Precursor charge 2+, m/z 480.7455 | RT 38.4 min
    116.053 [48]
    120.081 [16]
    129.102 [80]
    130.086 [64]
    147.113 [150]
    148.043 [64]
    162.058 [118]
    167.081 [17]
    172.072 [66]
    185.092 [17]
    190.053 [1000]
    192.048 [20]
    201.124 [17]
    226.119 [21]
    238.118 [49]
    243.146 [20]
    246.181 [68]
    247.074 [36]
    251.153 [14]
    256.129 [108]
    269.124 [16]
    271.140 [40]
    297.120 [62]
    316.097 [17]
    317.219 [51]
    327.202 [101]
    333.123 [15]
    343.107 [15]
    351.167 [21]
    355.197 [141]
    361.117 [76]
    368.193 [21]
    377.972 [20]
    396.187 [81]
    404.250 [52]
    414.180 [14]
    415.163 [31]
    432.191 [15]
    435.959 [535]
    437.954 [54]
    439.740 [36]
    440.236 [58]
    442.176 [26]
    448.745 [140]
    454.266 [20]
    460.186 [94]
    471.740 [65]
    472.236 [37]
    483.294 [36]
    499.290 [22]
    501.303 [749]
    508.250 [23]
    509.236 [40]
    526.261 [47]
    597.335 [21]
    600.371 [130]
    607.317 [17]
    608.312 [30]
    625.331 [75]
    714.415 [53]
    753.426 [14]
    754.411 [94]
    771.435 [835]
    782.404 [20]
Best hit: (+42.01)-M(+15.99)GNVPSAVK [99%]
Modified residues: acetylation on the N-terminus and oxidation on M1
Formula: C40H69N11O14S
Error: +1.9 ppm
Cleavages seen: 8 of 8
Order not shown by the fragments: none
Annotated peaks: 129.102 [y1-H2O+] | 130.086 [y1-NH3+] | 147.113 [y1+] | 162.058 [a1+] | 167.081 [PS-H2O internal] | 172.072 [GN internal] | 185.092 [PS internal] | 190.053 [b1+] | 238.118 [PSA-H2O internal] | 246.181 [y2+] | 247.074 [b2+] | 251.153 [y5++] | 256.129 [PSA internal] | 271.140 [GNV internal] | 297.120 [b3-CH4SO+] | 317.219 [y3+] | 333.123 [a3+] | 343.107 [b3-H2O+] | 355.197 [VPSA internal] | 361.117 [b3+] | 368.193 [GNVP internal] | 396.187 [b4-CH4SO+] | 404.250 [y4+] | 432.191 [a4+] | 442.176 [b4-H2O+] | 448.745 [prec-CH4SO++] | 460.186 [b4+] | 471.740 [prec-H2O++] | 472.236 [prec-NH3++] | 483.294 [y5-H2O+] | 501.303 [y5+] | 600.371 [y6+] | 714.415 [y7+] | 753.426 [y8-H2O+] | 754.411 [y8-NH3+] | 771.435 [y8+]

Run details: The sample was taken from Homo sapiens. Proteins were subjected to digestion with trypsin. Precursor fragmentation: HCD.